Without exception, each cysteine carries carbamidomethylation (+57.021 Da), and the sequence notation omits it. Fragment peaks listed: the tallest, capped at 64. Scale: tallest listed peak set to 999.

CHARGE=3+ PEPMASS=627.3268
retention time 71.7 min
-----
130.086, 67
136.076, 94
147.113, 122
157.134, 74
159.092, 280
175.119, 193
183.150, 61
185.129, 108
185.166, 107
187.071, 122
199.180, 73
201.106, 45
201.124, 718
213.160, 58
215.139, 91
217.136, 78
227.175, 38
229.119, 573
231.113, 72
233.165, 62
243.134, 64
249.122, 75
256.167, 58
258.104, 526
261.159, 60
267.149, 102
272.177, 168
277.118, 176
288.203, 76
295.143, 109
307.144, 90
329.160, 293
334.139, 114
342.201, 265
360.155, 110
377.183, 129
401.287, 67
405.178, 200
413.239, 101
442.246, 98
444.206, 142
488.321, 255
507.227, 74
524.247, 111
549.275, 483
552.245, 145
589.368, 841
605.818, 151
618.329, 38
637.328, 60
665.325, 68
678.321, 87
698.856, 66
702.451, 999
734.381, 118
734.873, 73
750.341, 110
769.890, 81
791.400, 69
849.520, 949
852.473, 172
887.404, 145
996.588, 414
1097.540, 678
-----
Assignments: 147.113: y1+ +K, 307.144: y2+ +C, 750.341: y6+, 887.404: y7+ +H, 444.206: y7++, 1097.540: y9+ +PI, 549.275: y9++, 605.818: y10++ +I, 698.856: y11++ +W, 734.381: y12++ +A, 769.890: y13++ +A, 229.119: b2+ +DL, 342.201: b3+ +L, 413.239: b4+ +A, 130.086: y1-NH3+, 201.124: a2+, 256.167: internal LAA, 329.160: internal AAW, 442.246: internal LAAW, 678.321: internal PIHSQD, 159.092: Imm-W
Hits: {"DLLAAWIPIHSQDICK": 0.99}
PTMs: only the fixed ones
Molecular formula: C85H134N22O24S
Calculated mass: 1878.9662 Da
Precursor error: -4.1 ppm
Bond coverage: 10 of 15
Protein match: Uncharacterized protein (PSYICH_LOCUS15130, A0A9P0DBA3)
Residues: 1764-1779
Taxon: Psylliodes chrysocephalus
Neutral mass: 1878.959 Da
Residues the ladder does not order: D1-L2, P8-I9, S11-I14
Probable second peptide in the scan: AGEFFITSILR, 2+, precursor 627.35. Ions: 175.119: y1+, 288.203: y2+, 401.287: y3+, 405.178: b4+, 488.321: y4+, 552.245: b5+, 589.368: y5+, 665.325: b6+, 702.451: y6+, 849.520: y7+, 996.588: y8+

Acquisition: Sampled organism(s): Psylliodes chrysocephalus. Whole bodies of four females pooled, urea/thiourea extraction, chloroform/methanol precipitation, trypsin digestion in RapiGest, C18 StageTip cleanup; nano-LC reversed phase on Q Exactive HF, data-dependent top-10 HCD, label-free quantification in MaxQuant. Sample conditions: material: whole body, adult females (pool of 4). Digest: trypsin. Tandem mass spectra were obtained by HCD.